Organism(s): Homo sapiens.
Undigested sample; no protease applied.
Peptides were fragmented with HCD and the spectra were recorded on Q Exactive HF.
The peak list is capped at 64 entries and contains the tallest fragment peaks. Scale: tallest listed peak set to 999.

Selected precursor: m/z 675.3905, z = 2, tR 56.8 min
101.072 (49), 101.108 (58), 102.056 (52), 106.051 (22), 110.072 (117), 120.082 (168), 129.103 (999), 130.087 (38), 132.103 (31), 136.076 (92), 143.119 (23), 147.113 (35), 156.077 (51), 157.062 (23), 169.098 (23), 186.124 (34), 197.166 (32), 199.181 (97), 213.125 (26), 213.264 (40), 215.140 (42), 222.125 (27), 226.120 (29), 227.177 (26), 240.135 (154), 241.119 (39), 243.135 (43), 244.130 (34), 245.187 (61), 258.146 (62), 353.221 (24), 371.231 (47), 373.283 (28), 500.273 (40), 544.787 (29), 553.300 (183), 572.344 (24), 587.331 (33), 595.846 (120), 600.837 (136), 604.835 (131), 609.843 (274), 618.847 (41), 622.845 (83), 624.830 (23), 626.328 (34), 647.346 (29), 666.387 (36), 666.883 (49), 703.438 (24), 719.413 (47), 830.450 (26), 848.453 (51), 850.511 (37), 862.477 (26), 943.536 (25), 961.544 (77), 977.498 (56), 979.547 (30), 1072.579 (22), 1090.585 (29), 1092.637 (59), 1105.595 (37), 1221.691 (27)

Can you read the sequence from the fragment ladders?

The precursor appears at m/z 675.3905 with charge 2+; its neutral mass is 1348.766 Da.

y series, read from the C-terminus, beginning at water plus a proton (19.018):
y1 132.103: +113.085 = L/I
y2 245.187: +113.084 = L/I
y3 373.283: +128.096 = K
y 703.438: +330.155 = unidentified residues
y 850.511: +147.073 = F
y 979.547: +129.036 = E
y 1092.637: +113.090 = L/I
y 1221.691: +129.054 = E
What is left from the last y ion to MH+: 128.08 = K

b ions in order from the N-terminus, measured from a proton (1.007):
b2 258.146: +257.139 = a mass that would fit E + K, or R + T
b3 371.231: +113.085 = L/I
b4 500.273: +129.042 = E
b5 647.346: +147.073 = F
b7 862.477: +215.131 = a mass that would fit K + S
b8 977.498: +115.021 = D
b9 1105.595: +128.097 = K
From the end of the b ladder to the whole peptide (MH+, less water): 226.17 = perhaps L/I + L/I

These singly charged ions give only part of the sequence: KELEF[215.131]DKLL. L = Leu or Ile.

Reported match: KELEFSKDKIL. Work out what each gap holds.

The gap of 215.131 is SK, calculated 215.127.
The whole peptide comes to 1348.760 Da, against 1348.766 measured.

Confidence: secure, 99%
Marked peaks: a1 101.108; immonium E 102.056; immonium F 120.082; y1 132.103; int(EL-28) 215.140; y2-18 227.177; b2-18 240.135; b2-17 241.119; int(EL) 243.135; int(KD) 244.130; y2 245.187; b2 258.146; b3-18 353.221; b3 371.231; y3 373.283; b4 500.273; b9-17^2 544.787; b9^2 553.300; b10-18^2 600.837; b10^2 609.843; b5 647.346; precursor-18^2 666.387; precursor-17^2 666.883; y6 703.438; y7 850.511; b7 862.477; y8-18 961.544; b8 977.498; y8 979.547; y9 1092.637; b9 1105.595; y10 1221.691